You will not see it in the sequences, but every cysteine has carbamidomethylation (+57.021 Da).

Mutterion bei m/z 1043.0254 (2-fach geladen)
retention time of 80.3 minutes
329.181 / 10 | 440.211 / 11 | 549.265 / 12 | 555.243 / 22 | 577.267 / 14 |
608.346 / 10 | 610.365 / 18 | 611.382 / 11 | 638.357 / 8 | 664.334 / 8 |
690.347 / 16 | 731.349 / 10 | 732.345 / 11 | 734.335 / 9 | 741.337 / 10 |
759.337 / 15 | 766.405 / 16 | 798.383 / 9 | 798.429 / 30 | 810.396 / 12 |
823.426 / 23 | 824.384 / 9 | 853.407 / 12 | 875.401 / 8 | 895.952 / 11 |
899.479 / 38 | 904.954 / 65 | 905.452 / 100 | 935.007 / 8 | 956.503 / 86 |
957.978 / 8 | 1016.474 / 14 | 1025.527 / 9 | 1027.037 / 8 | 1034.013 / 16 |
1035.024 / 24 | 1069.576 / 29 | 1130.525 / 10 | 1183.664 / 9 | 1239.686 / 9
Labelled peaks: 905.452 (y17^2+ isotope) | 956.503 (y9) | 904.954 (y17^2+) | 899.479 (y8) | 798.429 (y7) | 1069.576 (y10) | 823.426 (y16^2+) | 555.243 (b4) | 610.365 (y5) | 1034.013 (parent-H2O^2+) | 759.337 (b6) | 1016.474 (b9) | 895.952 (y17-H2O^2+) | 440.211 (b3) | 741.337 (b6-H2O) | 329.181 (int LGTG) | 1239.686 (y12)
Peptide matches: {"LYYN(deam)GFSGLLGTGMNVHLK": "good"}
Mods: deamidation on N4
Chemical formula: C96H145N23O27S
Precursor mass error: -1.8 ppm
Explained intensity: 67%
Order not fixed by the main ion series: L1-Y2, G5-F6, G8-L9, G13-M14, N15-K19

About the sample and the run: Species: Adineta vaga. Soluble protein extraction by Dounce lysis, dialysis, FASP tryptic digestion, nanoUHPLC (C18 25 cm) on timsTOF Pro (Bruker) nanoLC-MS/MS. The sample: material: whole animal soluble protein extract. Digestion was done with trypsin. Instrument for these spectra: timsTOF Pro.